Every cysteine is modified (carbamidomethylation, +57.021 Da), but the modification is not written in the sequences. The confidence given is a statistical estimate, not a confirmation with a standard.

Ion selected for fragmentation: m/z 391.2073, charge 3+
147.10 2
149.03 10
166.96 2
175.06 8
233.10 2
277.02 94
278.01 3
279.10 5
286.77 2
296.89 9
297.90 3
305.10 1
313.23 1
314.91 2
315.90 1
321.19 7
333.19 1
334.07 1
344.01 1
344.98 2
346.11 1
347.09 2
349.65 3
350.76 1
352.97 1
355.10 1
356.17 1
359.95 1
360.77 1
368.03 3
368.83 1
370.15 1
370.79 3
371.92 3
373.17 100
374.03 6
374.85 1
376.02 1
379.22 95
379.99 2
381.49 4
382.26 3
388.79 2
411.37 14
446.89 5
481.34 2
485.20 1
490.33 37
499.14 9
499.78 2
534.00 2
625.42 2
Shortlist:
1) SSSAPVASPNVR (prob. 90%)
Modified residues: none; Theoretical neutral mass: 1170.5993 Da; Precursor mass error: +0.7 ppm; Share of listed intensity explained: 13%; Bond coverage: 0 of 11; Observed mass: 1170.600 Da; Stretches of unproven order: S1-R12
Peaks accounted for: a2 147.10 | y8-H2O(2+) 411.37 | b11-H2O(2+) or y10-H2O(2+) 490.33 | y10(2+) or b11(2+) 499.14

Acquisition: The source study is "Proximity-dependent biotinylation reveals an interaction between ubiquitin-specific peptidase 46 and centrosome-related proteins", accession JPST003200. Species of origin: Mus musculus. Sample conditions: strain: Neuro2a; material: cells; treatment: biotin; extract: streptavidin pull-down, SDS-PAGE gel slice, in-gel trypsin digest; method: nanoLC C18, LTQ-Orbitrap Velos Pro, data-dependent CID. Proteins were cut into peptides with trypsin. Fragment masses are of low resolution, good to about 0.5 m/z.